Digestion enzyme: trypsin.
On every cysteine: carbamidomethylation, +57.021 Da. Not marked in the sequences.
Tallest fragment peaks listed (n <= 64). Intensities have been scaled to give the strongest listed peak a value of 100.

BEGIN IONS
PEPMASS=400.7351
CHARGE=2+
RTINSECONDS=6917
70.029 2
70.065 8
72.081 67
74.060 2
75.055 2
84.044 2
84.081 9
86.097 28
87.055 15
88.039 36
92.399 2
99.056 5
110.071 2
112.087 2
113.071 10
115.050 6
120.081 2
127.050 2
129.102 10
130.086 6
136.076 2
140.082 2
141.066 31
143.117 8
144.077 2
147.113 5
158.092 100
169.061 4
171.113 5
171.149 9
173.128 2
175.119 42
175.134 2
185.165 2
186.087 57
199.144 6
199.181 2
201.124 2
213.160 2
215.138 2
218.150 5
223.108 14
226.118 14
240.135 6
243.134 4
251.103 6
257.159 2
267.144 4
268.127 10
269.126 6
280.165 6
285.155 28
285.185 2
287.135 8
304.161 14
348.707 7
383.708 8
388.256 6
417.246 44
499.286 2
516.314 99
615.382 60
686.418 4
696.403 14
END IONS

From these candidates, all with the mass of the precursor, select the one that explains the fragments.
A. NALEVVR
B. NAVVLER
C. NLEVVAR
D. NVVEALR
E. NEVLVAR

The answer is B, NAVVLER.

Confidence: secure, 99%
Annotated peaks:
ion	m/z
Imm-V	72.081
Imm-E-H2O	84.044
Imm-L/I	86.097
a1	87.055
Imm-R-NH3	112.087
internal-AV-CO	143.117
a2	158.092
b2-NH3	169.061
internal-AV	171.113
internal-VV-CO	171.149
y1	175.119
internal-VL-CO	185.165
b2	186.087
internal-VV	199.144
internal-VL	213.160
internal-LE-CO	215.138
internal-LE	243.134
a3	257.159
b3-H2O	267.144
b3-NH3	268.127
b3	285.155
y2-NH3	287.135
y2	304.161
y3	417.246
y4-NH3	499.286
y4	516.314
y5	615.382
y6	686.418